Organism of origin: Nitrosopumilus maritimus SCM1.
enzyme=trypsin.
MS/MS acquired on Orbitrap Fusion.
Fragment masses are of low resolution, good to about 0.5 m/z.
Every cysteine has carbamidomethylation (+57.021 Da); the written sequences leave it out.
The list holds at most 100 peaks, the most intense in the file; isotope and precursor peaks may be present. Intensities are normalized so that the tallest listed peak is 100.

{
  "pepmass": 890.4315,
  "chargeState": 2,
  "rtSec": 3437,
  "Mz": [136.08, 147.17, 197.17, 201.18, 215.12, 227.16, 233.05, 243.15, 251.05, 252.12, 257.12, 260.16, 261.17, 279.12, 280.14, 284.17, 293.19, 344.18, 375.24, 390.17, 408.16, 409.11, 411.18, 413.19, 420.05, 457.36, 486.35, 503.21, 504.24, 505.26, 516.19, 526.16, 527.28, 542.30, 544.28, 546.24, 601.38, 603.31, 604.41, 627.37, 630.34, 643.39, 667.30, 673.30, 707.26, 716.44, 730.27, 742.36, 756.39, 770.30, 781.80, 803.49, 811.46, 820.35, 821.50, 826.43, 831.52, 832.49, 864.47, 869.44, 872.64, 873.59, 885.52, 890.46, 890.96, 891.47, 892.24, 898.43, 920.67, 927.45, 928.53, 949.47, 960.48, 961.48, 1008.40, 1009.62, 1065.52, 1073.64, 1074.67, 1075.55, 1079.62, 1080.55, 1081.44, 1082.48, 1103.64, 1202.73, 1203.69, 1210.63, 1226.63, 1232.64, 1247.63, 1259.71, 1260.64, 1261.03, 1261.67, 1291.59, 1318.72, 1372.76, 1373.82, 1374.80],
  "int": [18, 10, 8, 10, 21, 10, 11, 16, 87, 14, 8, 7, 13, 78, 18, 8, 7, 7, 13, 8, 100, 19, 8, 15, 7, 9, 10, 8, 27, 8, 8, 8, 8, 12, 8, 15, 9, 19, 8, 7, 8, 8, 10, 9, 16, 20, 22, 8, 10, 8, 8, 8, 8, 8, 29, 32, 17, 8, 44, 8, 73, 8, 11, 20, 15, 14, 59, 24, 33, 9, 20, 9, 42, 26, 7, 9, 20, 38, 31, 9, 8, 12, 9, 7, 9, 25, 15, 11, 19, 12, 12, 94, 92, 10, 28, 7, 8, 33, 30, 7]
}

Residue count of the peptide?
15 amino acid residues.

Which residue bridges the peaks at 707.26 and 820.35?
The match is leucine or isoleucine (L/I): gap 113.09, residue mass 113.08.

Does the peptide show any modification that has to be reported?
Nope.

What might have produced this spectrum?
{"DYEIGEIEDLVEDLK": "99%"}

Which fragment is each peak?
imm Y at 136.08, y1+ at 147.17, y2-NH3+ at 243.15, a2+ at 251.05, y2+ at 260.16, b2-H2O+ at 261.17, b2+ at 279.12, y3+ at 375.24, b3-H2O+ at 390.17, b3+ at 408.16, b3+ iso1 at 409.11, b4-H2O+ at 503.21, y4+ at 504.24, y4+ iso1 at 505.26, y5+ at 603.31, y5+ iso1 at 604.41, y11++ at 630.34, b6+ at 707.26, y6+ at 716.44, b7+ at 820.35, y7+ at 831.52, y7+ iso1 at 832.49, b8+ at 949.47, y8+ at 960.48, y8+ iso1 at 961.48, y9+ at 1073.64, y9+ iso1 at 1074.67, y10+ at 1202.73, y10+ iso1 at 1203.69, y11+ at 1259.71, y11+ iso1 at 1260.64, y12+ at 1372.76, y12+ iso1 at 1373.82

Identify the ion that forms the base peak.
The peak at m/z 408.16 comes from b3+, that is, the first 3 residues (DYE), charge 1+.

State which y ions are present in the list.
y1, y2, y3, y4, y5, y6, y7, y8, y9, y10, y11 and y12.

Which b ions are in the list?
b2, b3, b6, b7 and b8.